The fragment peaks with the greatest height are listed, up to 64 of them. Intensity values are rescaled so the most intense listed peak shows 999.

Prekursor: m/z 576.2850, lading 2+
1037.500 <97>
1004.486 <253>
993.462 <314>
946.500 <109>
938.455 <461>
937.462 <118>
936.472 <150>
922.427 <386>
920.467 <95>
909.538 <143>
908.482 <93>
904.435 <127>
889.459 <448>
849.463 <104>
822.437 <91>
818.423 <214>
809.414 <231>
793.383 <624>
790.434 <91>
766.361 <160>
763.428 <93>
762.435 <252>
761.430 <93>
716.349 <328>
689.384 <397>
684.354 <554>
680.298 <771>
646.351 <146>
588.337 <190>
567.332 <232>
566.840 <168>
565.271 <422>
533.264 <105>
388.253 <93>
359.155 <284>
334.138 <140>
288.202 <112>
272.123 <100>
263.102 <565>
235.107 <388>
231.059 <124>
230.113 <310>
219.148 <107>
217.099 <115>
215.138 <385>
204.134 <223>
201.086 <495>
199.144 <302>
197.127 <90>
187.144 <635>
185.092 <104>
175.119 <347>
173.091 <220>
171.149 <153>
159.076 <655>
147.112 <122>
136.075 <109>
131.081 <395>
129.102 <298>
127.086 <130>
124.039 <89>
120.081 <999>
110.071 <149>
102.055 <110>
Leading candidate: FDAETAEAIGK - 0.99
Elemental formula: C50H78N12O19 | Theoretical neutral mass: 1150.5506 Da | Share of listed intensity explained: 28% | Bonds covered: 8 of 10 | Order not shown by the fragments: A6-E7, A8-I9
Ions assigned:
- 120.081: immonium F
- 263.102: b2
- 889.459: y9
- 689.384: y7
- 235.107: a2
- 129.102: y1-H2O
- 1004.486: y10
- 204.134: y2
- 818.423: y8
- 588.337: y6
- 334.138: b3
- 147.112: y1
- 102.055: immonium E
- 272.123: int(AEA)
- 388.253: y4
Further peaks fit a co-eluting peptide: SAAEIDGFADR (2+, m/z 576.27): b2 159.076, y1 175.119, b3 230.113, b4 359.155, y5 565.271, y6 680.298, y7 793.383, y8 922.427, y9 993.462

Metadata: Proteins were subjected to digestion with trypsin. The fragmentation method was HCD, and the measurements were made on Orbitrap Exploris 480.